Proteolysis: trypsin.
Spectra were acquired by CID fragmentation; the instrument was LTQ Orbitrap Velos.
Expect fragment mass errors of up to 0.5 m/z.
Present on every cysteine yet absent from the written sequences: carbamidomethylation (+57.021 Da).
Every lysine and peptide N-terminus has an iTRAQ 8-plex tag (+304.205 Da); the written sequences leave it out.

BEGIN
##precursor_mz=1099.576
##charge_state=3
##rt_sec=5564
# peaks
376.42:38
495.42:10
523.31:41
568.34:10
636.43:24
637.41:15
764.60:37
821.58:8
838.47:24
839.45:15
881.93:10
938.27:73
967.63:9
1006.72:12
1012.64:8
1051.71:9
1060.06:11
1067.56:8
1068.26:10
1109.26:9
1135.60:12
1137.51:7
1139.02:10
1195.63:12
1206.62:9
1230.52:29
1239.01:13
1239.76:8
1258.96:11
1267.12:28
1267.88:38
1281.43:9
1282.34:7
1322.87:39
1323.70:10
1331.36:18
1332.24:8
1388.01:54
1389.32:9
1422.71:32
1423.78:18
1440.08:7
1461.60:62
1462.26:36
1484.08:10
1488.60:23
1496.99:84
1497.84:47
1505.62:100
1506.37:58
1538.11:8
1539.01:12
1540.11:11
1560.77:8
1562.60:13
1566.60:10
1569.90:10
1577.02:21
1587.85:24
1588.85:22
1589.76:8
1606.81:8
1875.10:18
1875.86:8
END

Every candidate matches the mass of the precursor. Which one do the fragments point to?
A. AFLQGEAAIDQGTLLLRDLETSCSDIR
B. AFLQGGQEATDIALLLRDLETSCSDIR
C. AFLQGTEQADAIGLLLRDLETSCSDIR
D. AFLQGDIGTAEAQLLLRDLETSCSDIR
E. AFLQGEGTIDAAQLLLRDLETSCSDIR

B, sequence AFLQGGQEATDIALLLRDLETSCSDIR.

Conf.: secure
Identified fragments:
b25²⁺: 1505.62
y16²⁺: 938.27
y26²⁺: 1461.60
y25²⁺: 1388.01
b2: 523.31
b1: 376.42
b4: 764.60
b11: 1422.71
b20²⁺: 1230.52
y23²⁺: 1267.12
b3: 636.43
y7: 838.47
y16: 1875.10
y24²⁺: 1331.36
b11 13C: 1423.78
y7 13C: 839.45
y22²⁺: 1239.01
b8: 1135.60
y10: 1195.63
b7: 1006.72
a2: 495.42
y15²⁺ or y24-H2O³⁺: 881.93
y8: 967.63
b17²⁺: 1051.71
b18²⁺: 1109.26
b9: 1206.62
b13: 1606.81
b5: 821.58
y13-NH3: 1560.77